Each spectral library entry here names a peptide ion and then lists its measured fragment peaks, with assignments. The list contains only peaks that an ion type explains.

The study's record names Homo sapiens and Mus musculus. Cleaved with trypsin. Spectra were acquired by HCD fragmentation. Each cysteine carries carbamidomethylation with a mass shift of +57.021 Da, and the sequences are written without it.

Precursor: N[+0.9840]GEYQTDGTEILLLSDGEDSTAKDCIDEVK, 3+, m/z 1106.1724
101.071 ... 7% [imm(Q)]
102.056 ... 12% [imm(E)]
129.103 ... 11% [y1-H2O]
136.076 ... 52% [imm(Y)]
145.061 ... 13% [a2]
147.113 ... 13% [y1]
173.056 ... 21% [b2]
246.182 ... 15% [y2]
274.104 ... 15% [a3]
284.089 ... 15% [b3-H2O]
292.130 ... 28% [internal YQ]
302.098 ... 100% [b3]
357.214 ... 7% [y3-H2O]
375.225 ... 17% [y3]
437.166 ... 21% [a4]
447.151 ... 7% [b4-H2O]
465.162 ... 37% [b4]
490.253 ... 11% [y4]
576.197 ... 10% [b5-NH3]
593.220 ... 12% [b5]
676.265 ... 9% [b6-H2O]
763.366 ... 15% [y6]
783.850 ... 9% [y14(2+)]
878.403 ... 17% [y7]
884.883 ... 26% [y16(2+)]
941.422 ... 28% [y17(2+)]
997.961 ... 24% [y18(2+)]
1006.483 ... 9% [y8]
1054.509 ... 29% [y19(2+)]
1111.050 ... 12% [y20(2+)]
1175.569 ... 10% [y21(2+)]
1254.610 ... 16% [y23(2+)]
1265.610 ... 12% [y11]
1312.129 ... 10% [y24(2+)]
1362.640 ... 31% [y25(2+)]
1418.156 ... 12% [y26-NH3(2+)]
1418.624 ... 14% [b13-NH3]
1548.763 ... 8% [b14]
1566.693 ... 16% [y14]
1681.724 ... 7% [y15]
1768.762 ... 17% [y16]
1881.834 ... 9% [y17]
Est. probability: 98%